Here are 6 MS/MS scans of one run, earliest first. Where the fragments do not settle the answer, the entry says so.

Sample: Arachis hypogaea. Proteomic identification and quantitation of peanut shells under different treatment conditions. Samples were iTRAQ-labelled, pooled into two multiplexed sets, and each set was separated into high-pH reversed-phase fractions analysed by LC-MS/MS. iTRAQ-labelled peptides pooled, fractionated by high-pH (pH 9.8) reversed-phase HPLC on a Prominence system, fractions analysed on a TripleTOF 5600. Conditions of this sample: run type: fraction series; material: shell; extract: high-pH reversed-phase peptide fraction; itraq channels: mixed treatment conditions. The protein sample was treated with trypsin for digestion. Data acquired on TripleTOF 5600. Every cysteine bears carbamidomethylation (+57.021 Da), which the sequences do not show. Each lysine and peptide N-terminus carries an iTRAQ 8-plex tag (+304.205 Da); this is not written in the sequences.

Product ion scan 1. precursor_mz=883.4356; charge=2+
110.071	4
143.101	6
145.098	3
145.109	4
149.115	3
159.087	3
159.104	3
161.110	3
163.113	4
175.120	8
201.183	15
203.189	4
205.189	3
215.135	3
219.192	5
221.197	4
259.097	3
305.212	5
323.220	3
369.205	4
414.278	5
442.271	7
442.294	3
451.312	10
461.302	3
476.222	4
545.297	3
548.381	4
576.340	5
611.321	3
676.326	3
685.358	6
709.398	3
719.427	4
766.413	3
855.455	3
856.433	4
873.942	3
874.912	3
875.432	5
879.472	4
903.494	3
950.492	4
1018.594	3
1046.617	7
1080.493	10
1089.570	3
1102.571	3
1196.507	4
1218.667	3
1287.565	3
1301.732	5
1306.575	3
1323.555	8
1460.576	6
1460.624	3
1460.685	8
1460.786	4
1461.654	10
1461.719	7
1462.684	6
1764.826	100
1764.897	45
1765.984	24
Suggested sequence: none found

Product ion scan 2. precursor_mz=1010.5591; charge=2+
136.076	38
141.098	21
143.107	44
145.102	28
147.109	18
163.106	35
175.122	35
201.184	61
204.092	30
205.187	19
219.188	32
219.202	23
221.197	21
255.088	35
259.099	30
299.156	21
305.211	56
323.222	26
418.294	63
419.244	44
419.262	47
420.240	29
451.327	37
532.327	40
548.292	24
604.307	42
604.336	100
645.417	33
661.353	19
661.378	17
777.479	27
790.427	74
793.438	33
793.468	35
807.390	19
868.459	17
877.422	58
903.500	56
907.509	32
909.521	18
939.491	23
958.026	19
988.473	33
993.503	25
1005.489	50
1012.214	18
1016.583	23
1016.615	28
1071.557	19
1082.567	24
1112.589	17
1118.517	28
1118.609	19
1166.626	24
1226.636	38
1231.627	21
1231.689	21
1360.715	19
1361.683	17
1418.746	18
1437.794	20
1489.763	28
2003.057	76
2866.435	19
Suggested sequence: IGGLMMYGVPNMK picked at isotope +1
ID confidence: low
Interpreted peaks:
y1	451.327
y4	793.468
y7	1112.589
b1	418.294
b3	532.327
b4	645.417
b6	907.509
b9	1226.636
y7-17^2	548.292
immonium Y	136.076
tag ion	305.211

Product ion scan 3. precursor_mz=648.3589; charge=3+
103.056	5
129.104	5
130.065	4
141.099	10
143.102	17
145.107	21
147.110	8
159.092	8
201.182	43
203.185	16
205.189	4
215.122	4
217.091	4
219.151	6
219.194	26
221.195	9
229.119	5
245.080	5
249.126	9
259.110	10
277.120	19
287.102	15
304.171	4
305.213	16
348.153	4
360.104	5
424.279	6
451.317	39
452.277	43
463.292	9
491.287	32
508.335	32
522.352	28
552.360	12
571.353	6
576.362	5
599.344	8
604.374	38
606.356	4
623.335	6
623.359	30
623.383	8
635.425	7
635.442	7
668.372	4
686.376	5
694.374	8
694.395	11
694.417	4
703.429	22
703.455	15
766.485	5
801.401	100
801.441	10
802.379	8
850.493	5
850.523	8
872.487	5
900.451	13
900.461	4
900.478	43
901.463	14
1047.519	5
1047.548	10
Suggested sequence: FFSDVFEAAN[Deamidated]GK picked at isotope +2
ID confidence: high
Modified residues: deamidation on N10
Elemental formula: C76[13C]14H133N19[15N]2O26
Explained intensity: 38%
Interpreted peaks:
y1	451.317
y2	508.335
y3	623.359
y4	694.395
b1	452.277
b2	599.344
b3	686.376
b4	801.401
b5	900.478
b6	1047.548
b3-18	668.372
a1	424.279
a2	571.353
int. FEA	348.153

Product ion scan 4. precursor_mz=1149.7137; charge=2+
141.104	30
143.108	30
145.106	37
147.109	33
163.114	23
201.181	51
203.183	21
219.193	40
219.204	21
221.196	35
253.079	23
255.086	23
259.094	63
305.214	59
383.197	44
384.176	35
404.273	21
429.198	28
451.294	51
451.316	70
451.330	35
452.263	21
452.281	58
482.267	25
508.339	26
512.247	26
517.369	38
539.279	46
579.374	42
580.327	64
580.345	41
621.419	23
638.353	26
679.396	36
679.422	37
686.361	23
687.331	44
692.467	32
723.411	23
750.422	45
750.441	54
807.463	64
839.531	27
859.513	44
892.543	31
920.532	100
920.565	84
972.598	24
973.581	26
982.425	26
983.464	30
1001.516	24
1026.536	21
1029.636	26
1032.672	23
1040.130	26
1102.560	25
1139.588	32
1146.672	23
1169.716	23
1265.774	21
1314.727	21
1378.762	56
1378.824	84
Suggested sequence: VLGLGDLGVHGIGIAIGK picked at isotope +1
ID confidence: high
Modified residues: only the fixed ones
Elemental formula: C91[13C]14H181N27[15N]2O27
Explained intensity: 17%
Interpreted peaks:
y1	451.316
y2	508.339
y3	621.419
y4	692.467
y8	1032.672
y9	1169.716
b2	517.369
b6	859.513
b7	972.598
b8	1029.636
b10	1265.774
tag ion	305.214

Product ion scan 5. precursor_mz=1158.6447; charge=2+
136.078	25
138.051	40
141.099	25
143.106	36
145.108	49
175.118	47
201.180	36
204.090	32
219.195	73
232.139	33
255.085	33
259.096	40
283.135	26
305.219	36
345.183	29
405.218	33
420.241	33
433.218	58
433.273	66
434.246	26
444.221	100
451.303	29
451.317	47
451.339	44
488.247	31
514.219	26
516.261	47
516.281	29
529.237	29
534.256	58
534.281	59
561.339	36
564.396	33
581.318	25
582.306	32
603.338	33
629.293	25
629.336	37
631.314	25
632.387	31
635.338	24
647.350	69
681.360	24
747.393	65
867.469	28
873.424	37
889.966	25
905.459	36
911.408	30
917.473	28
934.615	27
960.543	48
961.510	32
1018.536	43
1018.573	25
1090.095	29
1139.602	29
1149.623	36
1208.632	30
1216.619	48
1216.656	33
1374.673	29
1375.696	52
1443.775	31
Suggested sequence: QQADSALSEFLQEIK picked at isotope +1
ID confidence: high
Other contenders: QQADSALSEFLQ[Deamidated]EIK, very low
The 1 Da shift has two readings: isotope or deamidation.
Modified residues: only the fixed ones
Elemental formula: C88[13C]14H167N25[15N]2O33
Explained intensity: 17%
Source protein: Vacuolar protein 14 C-terminal Fig4-binding domain-containing protein (Ahy_B03g062460, A0A444ZUB6)
Interpreted peaks (best match):
y1	451.317
y2	564.396
b1	433.273
b2	561.339
b4	747.393
b6	905.459
b7	1018.536
b9-18	1216.619
parent-17^2	1149.623

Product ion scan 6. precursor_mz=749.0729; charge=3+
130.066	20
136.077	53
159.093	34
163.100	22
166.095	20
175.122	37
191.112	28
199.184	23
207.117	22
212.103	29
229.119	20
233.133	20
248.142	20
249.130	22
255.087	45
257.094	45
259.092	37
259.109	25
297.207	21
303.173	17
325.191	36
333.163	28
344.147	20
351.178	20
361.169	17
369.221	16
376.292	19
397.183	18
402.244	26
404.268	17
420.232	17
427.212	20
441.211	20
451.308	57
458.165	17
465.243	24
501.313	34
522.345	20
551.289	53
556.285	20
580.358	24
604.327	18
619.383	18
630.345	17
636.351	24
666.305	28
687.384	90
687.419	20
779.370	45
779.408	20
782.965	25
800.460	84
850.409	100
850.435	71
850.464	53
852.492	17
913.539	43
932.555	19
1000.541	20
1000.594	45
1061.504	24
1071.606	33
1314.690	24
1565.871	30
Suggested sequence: MN[Deamidated]DIAPNLASLIGEVVGAR
ID confidence: very high
Modified residues: deamidation on N2
Elemental formula: C90[13C]7H165N26[15N]O31S
Explained intensity: 32%
Interpreted peaks:
y1	175.122
y3	303.173
y4	402.244
y5	501.313
y6	630.345
y7	687.384
y8	800.460
y9	913.539
y10	1000.594
y11	1071.606
b2	551.289
b3	666.305
b5	850.435
b7	1061.504
b10-18	1314.690